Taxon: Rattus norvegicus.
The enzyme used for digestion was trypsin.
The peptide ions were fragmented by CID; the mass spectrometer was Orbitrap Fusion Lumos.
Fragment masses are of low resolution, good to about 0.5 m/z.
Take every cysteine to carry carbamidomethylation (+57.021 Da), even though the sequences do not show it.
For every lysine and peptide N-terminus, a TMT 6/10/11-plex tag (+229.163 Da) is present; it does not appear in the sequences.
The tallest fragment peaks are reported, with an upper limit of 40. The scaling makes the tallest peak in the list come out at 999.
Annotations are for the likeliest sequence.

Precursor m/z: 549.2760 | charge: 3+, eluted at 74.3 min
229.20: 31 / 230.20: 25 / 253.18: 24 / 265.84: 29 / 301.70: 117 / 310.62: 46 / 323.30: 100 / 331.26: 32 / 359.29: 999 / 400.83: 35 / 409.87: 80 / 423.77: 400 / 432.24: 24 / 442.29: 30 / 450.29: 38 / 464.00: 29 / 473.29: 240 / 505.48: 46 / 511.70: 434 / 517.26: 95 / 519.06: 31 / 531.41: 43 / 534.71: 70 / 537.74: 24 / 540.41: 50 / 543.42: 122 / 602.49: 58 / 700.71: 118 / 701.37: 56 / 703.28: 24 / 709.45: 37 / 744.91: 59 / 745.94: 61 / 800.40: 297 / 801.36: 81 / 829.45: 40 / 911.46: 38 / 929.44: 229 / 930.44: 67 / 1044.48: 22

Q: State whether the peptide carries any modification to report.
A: Negative.

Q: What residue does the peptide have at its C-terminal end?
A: Residue: leucine or isoleucine (L/I).

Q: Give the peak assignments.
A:
mz,ion
229.20,y2 +PL
442.29,y4 +GR
703.28,y6 +TC
800.40,y7 +P
400.83,y7²⁺
929.44,y8 +E
331.26,b1 +T
359.29,b4²⁺ +RDD
423.77,b5²⁺ +E
709.45,b10²⁺
473.29,b10³⁺
911.46,y8-H2O
829.45,b5-NH3
301.70,b3²⁺ or y5²⁺
543.42,parent-H2O³⁺
801.36,y7 13C
930.44,y8 13C

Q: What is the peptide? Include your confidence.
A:
1) TRDDEPTCGRPL (99%)

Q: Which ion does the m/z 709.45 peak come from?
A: Ion: b10²⁺. m/z: 709.45. Corresponds to the first 10 residues (TRDDEPTCGR), charge 2+.

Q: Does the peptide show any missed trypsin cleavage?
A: Yes: after R2 (1 in all).

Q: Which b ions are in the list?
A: b1, b4, b5 and b10.

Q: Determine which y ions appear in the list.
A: y2, y4, y6, y7 and y8.